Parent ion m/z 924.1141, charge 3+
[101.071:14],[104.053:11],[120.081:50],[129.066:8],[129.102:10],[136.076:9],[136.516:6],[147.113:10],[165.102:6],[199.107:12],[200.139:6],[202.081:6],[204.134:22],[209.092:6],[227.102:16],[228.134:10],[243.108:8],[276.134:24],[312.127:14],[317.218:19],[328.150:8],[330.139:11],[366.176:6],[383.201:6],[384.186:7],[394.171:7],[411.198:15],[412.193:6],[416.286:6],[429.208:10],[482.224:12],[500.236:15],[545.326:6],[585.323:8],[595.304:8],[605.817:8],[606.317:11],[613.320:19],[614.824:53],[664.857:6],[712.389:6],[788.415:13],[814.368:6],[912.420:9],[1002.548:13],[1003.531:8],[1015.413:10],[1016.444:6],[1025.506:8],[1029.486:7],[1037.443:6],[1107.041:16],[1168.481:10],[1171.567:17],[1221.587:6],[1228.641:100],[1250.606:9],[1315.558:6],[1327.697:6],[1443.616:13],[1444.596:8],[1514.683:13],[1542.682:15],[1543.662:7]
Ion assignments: 147.113 (y1 +K) | 204.134 (y2 +G) | 317.218 (y3 +L) | 416.286 (y4 +V) | 545.326 (y5 +E) | 788.415 (y7 +NE) | 1002.548 (y9 +TL) | 1228.641 (y11 +PE) | 614.824 (y11++) | 1327.697 (y12 +V) | 1107.041 (y20++) | 1171.567 (y21++ +E) | 129.066 (b2 +GA) | 243.108 (b3 +N) | 330.139 (b4 +S) | 429.208 (b5 +V) | 1037.443 (b11) | 1168.481 (b12 +M) | 1315.558 (b13 +F) | 1443.616 (b14 +Q) | 1542.682 (b15 +V) | 129.102 (y1-H2O) | 605.817 (y11-H2O++) | 606.317 (y11-NH3++) | 312.127 (b4-H2O) | 411.198 (b5-H2O) | 101.071 (a2) | 1514.683 (a15) | 199.107 (internal-PE-CO) | 200.139 (internal-QV-CO) | 202.081 (internal-NS) | 209.092 (internal-PE-H2O) | 227.102 (internal-PE) | 228.134 (internal-QV) | 276.134 (internal-FQ) | 328.150 (internal-PET) | 104.053 (imm M) | 120.081 (imm F)
Sequence: GANSVEGVEATMFQVPETLNEEVLGK plus a sodium ion in place of a proton (+21.982 Da), site not determined - 90%
Species: Marchantia polymorpha
Precursor neutral mass: 2769.320 Da

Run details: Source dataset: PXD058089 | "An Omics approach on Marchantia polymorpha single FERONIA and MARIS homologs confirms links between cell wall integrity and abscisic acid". The sample material stems from Marchantia polymorpha. Recorded for this sample: run type: fraction series; material: thallus with rhizoids; pooled conditions: Tak-1, Tak-2, Mpfer-1, Mpmri-1; extract: strong cation exchange fractionation; fraction: SCX fraction 5. Cleaved with trypsin. Recorded with HCD fragmentation (instrument: Q Exactive Plus).